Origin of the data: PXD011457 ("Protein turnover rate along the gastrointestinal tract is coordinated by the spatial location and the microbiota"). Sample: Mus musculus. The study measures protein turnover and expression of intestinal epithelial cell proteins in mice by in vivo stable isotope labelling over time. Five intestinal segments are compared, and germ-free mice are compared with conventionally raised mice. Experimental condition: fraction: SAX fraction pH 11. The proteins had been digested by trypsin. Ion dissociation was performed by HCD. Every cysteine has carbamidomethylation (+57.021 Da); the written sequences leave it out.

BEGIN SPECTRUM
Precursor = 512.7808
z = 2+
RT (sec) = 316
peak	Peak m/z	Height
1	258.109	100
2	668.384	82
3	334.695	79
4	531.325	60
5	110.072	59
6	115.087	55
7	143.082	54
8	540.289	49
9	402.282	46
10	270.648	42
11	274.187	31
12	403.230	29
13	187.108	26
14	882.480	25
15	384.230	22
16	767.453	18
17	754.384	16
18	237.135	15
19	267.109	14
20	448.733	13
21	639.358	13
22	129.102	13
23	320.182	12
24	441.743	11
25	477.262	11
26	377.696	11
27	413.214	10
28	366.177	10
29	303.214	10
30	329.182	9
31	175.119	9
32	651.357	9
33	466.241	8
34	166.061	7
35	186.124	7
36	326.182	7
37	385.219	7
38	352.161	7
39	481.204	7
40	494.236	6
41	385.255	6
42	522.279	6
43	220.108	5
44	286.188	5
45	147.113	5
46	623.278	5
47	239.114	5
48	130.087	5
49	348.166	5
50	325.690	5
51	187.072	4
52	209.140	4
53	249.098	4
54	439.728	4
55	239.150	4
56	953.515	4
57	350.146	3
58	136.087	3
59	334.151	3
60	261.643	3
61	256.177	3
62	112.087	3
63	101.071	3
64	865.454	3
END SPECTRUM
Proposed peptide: AADVHEVRK
ID confidence: 99%
Lower-ranked matches: -
PTMs: none; Error: +0.9 ppm; Protein: Pyruvate kinase PKM (Pkm, P52480); Residues: 248-256; Neutral mass: 1023.547 Da
Fragment matches:
* 110.072 = imm. H
* 112.087 = imm. R-NH3
* 115.087 = a2
* 129.102 = y1-H2O
* 130.087 = y1-NH3
* 143.082 = b2
* 147.113 = y1
* 187.072 = int. AD
* 209.140 = int. VH-CO
* 237.135 = int. VH
* 239.114 = int. HE-CO
* 249.098 = int. HE-H2O
* 256.177 = int. VR
* 258.109 = b3
* 267.109 = int. HE
* 286.188 = y2-NH3
* 303.214 = y2
* 325.690 = y5-H2O(2+)
* 326.182 = y5-NH3(2+)
* 334.695 = y5(2+)
* 348.166 = int. VHE-H2O
* 352.161 = int. DVH
* 366.177 = int. VHE
* 384.230 = y6(2+)
* 385.219 = int. EVR
* 385.255 = y3-NH3
* 402.282 = y3
* 439.728 = b8(2+)
* 441.743 = y7(2+)
* 466.241 = a5
* 477.262 = y8(2+)
* 481.204 = int. DVHE
* 494.236 = b5
* 522.279 = int. HEVR
* 531.325 = y4
* 623.278 = b6
* 651.357 = y5-NH3
* 668.384 = y5
* 767.453 = y6
* 865.454 = y7-NH3
* 882.480 = y7
* 953.515 = y8